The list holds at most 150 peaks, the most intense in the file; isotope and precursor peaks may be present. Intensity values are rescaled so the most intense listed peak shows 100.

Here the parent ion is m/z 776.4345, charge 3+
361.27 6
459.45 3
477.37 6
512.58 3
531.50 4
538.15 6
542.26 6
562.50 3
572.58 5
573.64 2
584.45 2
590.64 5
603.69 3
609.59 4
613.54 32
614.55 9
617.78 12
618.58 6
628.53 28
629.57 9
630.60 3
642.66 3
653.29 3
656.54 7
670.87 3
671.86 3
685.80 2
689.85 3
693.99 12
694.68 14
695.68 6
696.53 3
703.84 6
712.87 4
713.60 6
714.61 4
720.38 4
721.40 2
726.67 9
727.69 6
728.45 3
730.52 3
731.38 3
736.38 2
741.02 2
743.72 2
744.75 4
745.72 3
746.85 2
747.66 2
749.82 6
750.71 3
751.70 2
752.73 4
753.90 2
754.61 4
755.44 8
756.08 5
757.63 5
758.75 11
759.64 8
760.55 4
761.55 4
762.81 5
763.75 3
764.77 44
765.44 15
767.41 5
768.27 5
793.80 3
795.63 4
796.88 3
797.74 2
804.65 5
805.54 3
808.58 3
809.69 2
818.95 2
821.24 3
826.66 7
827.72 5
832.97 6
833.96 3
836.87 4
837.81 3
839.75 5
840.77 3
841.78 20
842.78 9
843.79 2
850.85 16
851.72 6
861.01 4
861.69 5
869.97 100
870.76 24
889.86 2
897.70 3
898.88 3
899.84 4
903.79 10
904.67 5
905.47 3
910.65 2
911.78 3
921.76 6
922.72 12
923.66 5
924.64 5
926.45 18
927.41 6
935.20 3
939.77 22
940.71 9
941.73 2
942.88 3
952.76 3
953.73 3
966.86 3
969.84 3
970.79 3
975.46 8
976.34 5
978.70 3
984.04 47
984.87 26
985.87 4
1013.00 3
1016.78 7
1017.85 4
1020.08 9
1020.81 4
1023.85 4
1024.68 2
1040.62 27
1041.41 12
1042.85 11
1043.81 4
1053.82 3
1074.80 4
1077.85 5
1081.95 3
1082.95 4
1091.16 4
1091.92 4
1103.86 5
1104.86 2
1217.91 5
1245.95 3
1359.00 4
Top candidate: FTIDIPSDIKDIKPGQDVVVK 98%
PTMs: none | Explained intensity: 18% | Protein's organism: Selaginella moellendorffii | Observed mass: 2326.282 Da | Order not shown by the fragments: F1-T2, P6-K21
Annotated peaks: 617.78 (y17+++); 693.99 (y19+++); 869.97 (y16++); 926.45 (y17++); 984.04 (y18++)

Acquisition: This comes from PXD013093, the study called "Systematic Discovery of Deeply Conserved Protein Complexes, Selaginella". organism=Selaginella moellendorffii. The enzyme used for digestion was trypsin. Analysis was carried out on Orbitrap Fusion Lumos. Low-resolution MS/MS; allow 0.5 m/z on fragment masses.